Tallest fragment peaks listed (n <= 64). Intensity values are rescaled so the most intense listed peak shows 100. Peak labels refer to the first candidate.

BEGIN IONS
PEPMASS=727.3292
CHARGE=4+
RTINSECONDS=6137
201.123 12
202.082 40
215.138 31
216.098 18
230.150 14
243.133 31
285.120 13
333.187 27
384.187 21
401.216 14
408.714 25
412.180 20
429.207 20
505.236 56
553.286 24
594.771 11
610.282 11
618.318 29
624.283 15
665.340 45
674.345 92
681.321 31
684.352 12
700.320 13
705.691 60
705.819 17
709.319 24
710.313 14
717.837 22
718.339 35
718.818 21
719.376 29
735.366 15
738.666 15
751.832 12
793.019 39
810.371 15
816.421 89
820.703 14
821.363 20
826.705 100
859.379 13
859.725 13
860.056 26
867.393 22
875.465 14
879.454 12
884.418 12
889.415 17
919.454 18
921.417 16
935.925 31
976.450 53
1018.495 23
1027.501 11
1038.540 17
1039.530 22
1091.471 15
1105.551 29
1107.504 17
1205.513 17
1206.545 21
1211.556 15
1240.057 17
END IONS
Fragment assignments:
internal-VT: 201.123
internal-SN: 202.082
internal-TI: 215.138
b3: 216.098
y3: 333.187
a5: 401.216
y8++: 408.714
b5-NH3: 412.180
b5: 429.207
y5: 505.236
y6: 618.318
y17+++: 624.283
y19+++: 700.320
y7: 719.376
y20+++: 738.666
y21+++: 793.019
y15++: 810.371
y8: 816.421
y22+++: 826.705
y23+++: 859.725
y23+++ isotope: 860.056
y16++: 867.393
y17++: 935.925
y9: 976.450
y10: 1091.471
y20++: 1107.504
y11: 1205.513
ID: GASNVTYDDIHNTGK(cam)ANDC(cam)PTIGDSAR 65%
Observed mass: 2905.288 Da

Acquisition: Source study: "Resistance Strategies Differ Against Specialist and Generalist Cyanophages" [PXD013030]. Sample details: organism: Synechococcus; treatment: cyanophage infection. Protease used: trypsin. MS/MS on Q Exactive, fragmentation by HCD.